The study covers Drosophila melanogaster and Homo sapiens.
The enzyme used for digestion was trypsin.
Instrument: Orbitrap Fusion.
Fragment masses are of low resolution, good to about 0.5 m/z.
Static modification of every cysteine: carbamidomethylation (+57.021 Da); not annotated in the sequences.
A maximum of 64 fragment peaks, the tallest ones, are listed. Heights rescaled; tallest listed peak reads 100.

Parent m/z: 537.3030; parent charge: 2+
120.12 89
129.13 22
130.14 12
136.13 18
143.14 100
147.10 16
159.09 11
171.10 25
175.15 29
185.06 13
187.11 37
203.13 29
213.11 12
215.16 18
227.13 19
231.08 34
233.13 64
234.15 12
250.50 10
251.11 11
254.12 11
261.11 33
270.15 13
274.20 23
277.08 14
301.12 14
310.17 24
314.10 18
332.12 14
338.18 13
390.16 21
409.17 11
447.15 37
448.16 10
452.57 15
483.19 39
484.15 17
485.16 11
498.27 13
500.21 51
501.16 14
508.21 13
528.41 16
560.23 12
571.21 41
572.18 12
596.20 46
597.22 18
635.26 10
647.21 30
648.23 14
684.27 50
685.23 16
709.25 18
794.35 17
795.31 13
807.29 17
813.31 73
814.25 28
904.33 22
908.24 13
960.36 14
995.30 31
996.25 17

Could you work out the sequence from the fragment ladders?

From precursor m/z 537.3030 and charge 2+, the neutral mass comes to 1072.591 Da.

y ladder from the C-terminus, baseline water + proton = 19.018:
y1 175.15: +156.13 = R
y2 274.20: +99.05 = V
y4 500.21: +226.01 = a gap that may be E + P, or L/I + L/I (this step gives no order)
y5 571.21: +71.00 = A
y6 684.27: +113.06 = L/I
y7 813.31: +129.04 = E
y8 960.36: +147.05 = F
Beyond the last y ion, up to the whole peptide (MH+): 113.24 = L/I

b ladder, starting at 1.007 for a proton, read from the N-terminus:
b2 261.11: +260.10 = a gap that may be E + M, or F + L/I, or L/I + M(+15.99), or P + Y (this step gives no order)
b3 390.16: +129.05 = E

From these steps alone: LFELA[gap 226.01]VR. L = Leu or Ile.

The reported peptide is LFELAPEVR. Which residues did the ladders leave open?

226.01 Da is PE, whose residues add up to 226.095.
Its calculated mass is 1072.592 Da, and the precursor gives 1072.591.

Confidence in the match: 0.99
Peak identities: 175.15 is y1 +R, 274.20 is y2 +V, 500.21 is y4 +PE, 571.21 is y5 +A, 684.27 is y6 +L, 813.31 is y7 +E, 960.36 is y8 +F, 261.11 is b2 +LF, 390.16 is b3 +E, 233.13 is a2, 528.41 is precursor-H2O(2+), 120.12 is imm F, 501.16 is y4 isotope, 572.18 is y5 isotope, 685.23 is y6 isotope, 814.25 is y7 isotope